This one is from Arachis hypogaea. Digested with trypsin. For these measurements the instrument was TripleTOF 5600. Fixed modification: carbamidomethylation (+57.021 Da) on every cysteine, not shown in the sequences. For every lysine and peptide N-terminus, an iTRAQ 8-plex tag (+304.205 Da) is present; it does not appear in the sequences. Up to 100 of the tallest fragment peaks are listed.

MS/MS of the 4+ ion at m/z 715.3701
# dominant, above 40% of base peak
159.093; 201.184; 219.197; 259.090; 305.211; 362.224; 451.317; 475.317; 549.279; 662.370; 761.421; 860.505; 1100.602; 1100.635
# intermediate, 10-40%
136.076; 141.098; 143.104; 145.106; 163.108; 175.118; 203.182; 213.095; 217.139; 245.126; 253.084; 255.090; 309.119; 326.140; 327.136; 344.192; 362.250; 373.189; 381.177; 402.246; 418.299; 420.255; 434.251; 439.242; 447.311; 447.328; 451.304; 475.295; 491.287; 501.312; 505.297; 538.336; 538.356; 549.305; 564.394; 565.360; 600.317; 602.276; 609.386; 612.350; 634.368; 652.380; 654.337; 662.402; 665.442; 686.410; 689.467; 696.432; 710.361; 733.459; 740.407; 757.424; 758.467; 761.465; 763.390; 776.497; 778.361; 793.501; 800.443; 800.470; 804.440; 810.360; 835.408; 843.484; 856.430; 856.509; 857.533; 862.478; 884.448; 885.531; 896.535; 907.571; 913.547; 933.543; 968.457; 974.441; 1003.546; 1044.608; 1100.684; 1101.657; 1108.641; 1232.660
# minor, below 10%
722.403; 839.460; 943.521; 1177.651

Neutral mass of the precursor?
It is 2857.451 Da, since (m/z − 1.00728) × 4 gives that value.

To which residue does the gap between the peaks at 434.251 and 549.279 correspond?
The step is 115.028; aspartate (D) has residue mass 115.027 and matches it.

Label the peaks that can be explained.
| m/z | ion |
|---|---|
| 159.09 | Imm-W |
| 305.21 | intact tag |
| 434.25 | b1+ |
| 451.32 | y1+ |
| 549.28 | b2+ |
| 564.39 | y2+ |
| 634.37 | a3+ |
| 662.37 | b3+ |
| 665.44 | y3+ |
| 761.42 | b4+ |
| 793.50 | y4+ |
| 860.51 | b5+ |
| 943.52 | b6-H2O+ |
| 1108.64 | y7+ |

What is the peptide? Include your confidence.
EDIVVTTEDEEWDSIQTLK (99%)

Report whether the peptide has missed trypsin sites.
No, none.

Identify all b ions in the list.
b1, b2, b3, b4 and b5.

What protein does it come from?
Protein TIC110 (Ahy_B07g087254, A0A444YBN6), residues 721 to 739; number of other genes with the same peptide: 1.

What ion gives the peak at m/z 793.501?
The peak at m/z 793.501 comes from y4+, that is, the last 4 residues (QTLK), charge 1+.